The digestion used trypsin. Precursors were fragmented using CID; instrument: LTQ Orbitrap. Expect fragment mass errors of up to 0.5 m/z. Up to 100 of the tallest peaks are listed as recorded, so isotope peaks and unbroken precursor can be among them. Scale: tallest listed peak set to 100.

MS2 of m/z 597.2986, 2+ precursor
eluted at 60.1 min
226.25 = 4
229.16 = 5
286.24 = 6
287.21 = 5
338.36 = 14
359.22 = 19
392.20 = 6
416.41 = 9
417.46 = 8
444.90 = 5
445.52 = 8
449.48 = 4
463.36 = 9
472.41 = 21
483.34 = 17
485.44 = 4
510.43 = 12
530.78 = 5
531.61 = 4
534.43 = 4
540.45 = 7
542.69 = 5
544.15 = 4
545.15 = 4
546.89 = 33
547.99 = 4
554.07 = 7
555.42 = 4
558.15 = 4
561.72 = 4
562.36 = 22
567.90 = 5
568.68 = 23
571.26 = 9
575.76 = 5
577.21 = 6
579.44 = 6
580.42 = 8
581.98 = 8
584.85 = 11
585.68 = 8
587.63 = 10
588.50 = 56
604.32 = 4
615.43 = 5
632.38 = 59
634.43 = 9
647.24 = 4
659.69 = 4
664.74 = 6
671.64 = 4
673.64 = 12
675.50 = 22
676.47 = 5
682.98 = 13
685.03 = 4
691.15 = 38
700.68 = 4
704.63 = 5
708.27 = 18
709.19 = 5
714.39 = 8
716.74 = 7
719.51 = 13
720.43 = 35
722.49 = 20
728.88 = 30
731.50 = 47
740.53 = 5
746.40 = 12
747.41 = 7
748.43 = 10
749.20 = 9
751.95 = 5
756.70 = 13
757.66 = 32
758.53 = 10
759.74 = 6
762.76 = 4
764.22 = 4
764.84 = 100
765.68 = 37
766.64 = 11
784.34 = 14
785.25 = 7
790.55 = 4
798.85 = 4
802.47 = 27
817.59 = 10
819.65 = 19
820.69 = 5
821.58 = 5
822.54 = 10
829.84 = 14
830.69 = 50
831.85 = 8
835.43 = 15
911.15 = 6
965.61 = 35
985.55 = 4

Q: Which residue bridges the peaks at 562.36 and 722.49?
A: The gap amounts to 160.13; the matching residue is cysteine (C) with carbamidomethylation at residue mass 160.03.

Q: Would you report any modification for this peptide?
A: Yes, it bears carbamidomethylation on C6.

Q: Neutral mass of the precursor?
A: 1192.583 Da = 2 × (m/z − 1.00728).

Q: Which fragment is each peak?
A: [(359.22, "y(3)"), (472.41, "y(4)"), (632.38, "y(5)"), (731.50, "y(6)"), (802.47, "y(7)"), (965.61, "y(8)"), (483.34, "y(8)^2"), (229.16, "b(2)"), (392.20, "b(3)"), (463.36, "b(4)"), (562.36, "b(5)"), (722.49, "b(6)"), (835.43, "b(7)"), (714.39, "y(6)-NH3"), (588.50, "prec-H2O^2")]

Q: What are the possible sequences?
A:
- LDYAVC[Carbamidomethyl]LPDK (prob. 0.99)

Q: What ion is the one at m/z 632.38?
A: The m/z 632.38 peak is y(5), meaning the last 5 residues (CLPDK), charge 1+.

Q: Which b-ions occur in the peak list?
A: b2, b3, b4, b5, b6 and b7.

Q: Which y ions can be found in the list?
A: y3, y4, y5, y6, y7 and y8.